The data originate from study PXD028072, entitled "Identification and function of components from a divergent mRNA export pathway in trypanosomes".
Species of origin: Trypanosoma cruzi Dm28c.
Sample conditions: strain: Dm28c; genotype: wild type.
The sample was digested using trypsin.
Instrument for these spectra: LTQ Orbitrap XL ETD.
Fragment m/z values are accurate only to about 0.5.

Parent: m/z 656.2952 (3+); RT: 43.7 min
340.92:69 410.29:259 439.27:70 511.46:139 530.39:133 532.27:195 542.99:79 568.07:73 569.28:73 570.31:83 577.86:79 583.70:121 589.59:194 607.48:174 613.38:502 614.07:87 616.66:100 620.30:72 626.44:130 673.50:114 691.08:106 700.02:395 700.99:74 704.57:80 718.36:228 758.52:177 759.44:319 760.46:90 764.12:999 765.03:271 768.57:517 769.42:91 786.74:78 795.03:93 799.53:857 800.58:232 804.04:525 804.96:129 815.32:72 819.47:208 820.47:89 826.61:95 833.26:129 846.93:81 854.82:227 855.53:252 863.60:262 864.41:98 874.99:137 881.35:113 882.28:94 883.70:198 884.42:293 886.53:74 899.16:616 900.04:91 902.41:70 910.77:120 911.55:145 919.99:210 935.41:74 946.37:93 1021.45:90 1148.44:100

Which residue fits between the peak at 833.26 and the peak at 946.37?
Subtraction gives 113.11, which matches the residue mass of leucine or isoleucine (L/I) (113.08).

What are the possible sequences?
[+42.0106]-SAC[+57.0215]AHTYLSDTWNRDK (near certain, 99%)

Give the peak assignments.
410.29 (y6++), 511.46 (y8++), 532.27 (y4), 568.07 (y9++), 613.38 (y15+++), 700.02 (y11++), 718.36 (y5 or b12++), 759.44 (y12-H2O++), 768.57 (y12++), 804.04 (y13++), 815.32 (b7-H2O), 819.47 (y6), 820.47 (y6 M+1), 833.26 (b7), 946.37 (b8), 1021.45 (y8), 1148.44 (b10)

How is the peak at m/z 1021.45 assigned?
For m/z 1021.45, the assignment is y8: the last 8 residues (SDTWNRDK), charge 1+.

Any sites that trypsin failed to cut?
1 in total, after R14.

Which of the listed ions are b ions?
b7, b8 and b10.

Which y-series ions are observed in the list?
y4, y6, y8, y9, y11, y12, y13 and y15.